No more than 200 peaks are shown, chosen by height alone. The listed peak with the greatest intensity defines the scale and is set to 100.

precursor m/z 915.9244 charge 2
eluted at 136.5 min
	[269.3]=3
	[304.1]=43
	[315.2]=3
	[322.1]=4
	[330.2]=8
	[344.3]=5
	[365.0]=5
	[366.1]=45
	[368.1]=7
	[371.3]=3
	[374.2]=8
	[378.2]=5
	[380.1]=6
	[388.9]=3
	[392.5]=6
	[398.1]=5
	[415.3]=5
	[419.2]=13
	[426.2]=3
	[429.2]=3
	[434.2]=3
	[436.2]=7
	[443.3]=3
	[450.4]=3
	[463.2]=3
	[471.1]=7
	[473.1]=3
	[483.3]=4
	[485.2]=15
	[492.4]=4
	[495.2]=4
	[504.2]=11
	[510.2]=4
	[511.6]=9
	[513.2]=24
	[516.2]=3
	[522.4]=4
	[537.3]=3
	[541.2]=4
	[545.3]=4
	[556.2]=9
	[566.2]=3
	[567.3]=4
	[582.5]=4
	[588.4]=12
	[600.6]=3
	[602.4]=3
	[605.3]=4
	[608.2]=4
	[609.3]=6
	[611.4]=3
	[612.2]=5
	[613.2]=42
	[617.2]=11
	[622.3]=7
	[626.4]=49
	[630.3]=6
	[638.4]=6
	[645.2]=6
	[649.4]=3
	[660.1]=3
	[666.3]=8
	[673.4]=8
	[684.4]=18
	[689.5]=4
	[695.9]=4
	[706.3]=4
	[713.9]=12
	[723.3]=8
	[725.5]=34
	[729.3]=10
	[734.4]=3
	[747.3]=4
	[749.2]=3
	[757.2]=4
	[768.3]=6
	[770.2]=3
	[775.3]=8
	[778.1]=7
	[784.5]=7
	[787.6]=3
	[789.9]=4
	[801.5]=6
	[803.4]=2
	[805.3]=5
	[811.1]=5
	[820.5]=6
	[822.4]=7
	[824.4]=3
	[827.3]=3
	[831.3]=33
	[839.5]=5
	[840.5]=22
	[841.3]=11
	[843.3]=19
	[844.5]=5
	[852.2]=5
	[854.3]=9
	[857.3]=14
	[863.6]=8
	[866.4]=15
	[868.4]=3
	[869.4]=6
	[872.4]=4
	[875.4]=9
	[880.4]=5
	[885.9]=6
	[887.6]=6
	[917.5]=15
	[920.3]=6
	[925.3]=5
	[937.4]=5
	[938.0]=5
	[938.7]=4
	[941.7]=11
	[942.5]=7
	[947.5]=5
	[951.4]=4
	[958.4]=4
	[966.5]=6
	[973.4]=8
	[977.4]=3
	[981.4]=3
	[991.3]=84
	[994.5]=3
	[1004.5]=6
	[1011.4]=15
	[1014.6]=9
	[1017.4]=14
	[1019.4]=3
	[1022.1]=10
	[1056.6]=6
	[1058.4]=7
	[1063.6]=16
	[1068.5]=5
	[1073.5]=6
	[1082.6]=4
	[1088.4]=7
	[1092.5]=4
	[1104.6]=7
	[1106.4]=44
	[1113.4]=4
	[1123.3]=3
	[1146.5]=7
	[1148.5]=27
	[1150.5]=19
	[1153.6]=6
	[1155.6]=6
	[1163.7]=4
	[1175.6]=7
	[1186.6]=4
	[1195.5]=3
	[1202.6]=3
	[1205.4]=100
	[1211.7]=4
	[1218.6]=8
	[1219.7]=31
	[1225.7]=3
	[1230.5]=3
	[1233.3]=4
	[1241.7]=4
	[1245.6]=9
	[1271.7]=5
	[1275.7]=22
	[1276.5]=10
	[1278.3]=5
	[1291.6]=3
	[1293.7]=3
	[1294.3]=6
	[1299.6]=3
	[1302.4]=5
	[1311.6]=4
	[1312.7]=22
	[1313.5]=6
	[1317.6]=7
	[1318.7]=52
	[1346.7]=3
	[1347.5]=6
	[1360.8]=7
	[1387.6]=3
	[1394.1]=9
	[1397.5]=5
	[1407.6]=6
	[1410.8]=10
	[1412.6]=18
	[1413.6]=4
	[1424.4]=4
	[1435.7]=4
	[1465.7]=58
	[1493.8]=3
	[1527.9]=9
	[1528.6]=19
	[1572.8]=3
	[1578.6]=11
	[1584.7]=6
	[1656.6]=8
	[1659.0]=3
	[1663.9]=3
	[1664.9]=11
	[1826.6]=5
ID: DHLFIVDC[Carbamidomethyl]FAGHDER (0.99)
Elemental formula: C80H115N23O25S
Matched intensity: 44%
Precursor neutral mass: 1829.834 Da
Peak labels:
1205.4,y10
991.3,y8
1465.7,y12
1318.7,y11
626.4,b5
366.1,b3
1106.4,y9
304.1,y2
613.2,y5
725.5,b6
831.3,y7
513.2,b4
1275.7,b11
840.5,b7
1412.6,b12
684.4,y6
485.2,a4
419.2,y3
841.3,b7 isotope
1578.6,y13
1527.9,b13
556.2,y4
1656.6,b14
973.4,y8-18
666.3,y6-18
1218.6,b10
822.4,b7-18
1088.4,y9-18
1413.6,b12 isotope
495.2,b4-18
608.2,b5-18

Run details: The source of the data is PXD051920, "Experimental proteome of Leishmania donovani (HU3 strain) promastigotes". Organism(s): Leishmania donovani. Sample details: strain: HU3; material: promastigote cells; time: mid-logarithmic growth phase; medium: RPMI with 10% fetal bovine serum and hemin. The enzyme used for digestion was trypsin. Instrument | LTQ Orbitrap Velos. Expect fragment mass errors of up to 0.5 m/z.